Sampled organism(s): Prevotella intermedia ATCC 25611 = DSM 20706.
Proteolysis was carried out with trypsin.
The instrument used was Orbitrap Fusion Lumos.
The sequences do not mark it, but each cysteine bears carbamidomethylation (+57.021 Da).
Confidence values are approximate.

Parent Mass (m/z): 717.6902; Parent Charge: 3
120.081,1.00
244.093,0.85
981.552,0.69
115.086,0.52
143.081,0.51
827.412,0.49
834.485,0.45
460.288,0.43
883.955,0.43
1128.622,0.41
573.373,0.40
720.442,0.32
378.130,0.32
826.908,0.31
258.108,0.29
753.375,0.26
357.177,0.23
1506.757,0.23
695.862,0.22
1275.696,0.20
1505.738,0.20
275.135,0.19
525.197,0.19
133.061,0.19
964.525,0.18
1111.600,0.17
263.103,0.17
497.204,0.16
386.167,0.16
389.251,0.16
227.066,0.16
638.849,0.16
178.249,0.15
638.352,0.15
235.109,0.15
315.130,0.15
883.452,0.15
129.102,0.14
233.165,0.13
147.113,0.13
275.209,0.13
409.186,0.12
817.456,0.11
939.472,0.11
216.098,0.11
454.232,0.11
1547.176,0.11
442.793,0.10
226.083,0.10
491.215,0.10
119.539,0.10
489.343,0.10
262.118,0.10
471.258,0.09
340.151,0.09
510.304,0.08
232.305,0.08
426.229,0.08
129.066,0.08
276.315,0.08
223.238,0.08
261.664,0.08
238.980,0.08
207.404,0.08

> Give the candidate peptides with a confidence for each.
AADQLFDDFFFNFIANKK
Assignment confidence: 99%
Next best: none found

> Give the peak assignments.
- a2, 115.086
- immonium F, 120.081
- y1-18, 129.102
- b2, 143.081
- y1, 147.113
- DQ-28 internal, 216.098
- FD-28 internal, 235.109
- DQ internal, 244.093
- b3, 258.108
- FN internal, 262.118
- FD internal, 263.103
- y2, 275.209
- ADQ internal, 315.130
- DQL internal, 357.177
- FDD internal, 378.130
- b4, 386.167
- y3, 389.251
- FFN internal, 409.186
- y4, 460.288
- LFDD internal, 491.215
- FDDF internal, 525.197
- y5, 573.373
- y10(2+), 638.352
- y10(2+) isotope, 638.849
- y11(2+), 695.862
- y6, 720.442
- y12(2+), 753.375
- y7-17, 817.456
- y13(2+), 826.908
- y13(2+) isotope, 827.412
- y7, 834.485
- y14(2+), 883.452
- y8-17, 964.525
- y8, 981.552
- y9-17, 1111.600
- y9, 1128.622
- y10, 1275.696
- y12, 1505.738

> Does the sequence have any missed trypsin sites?
1 skipped, after K17.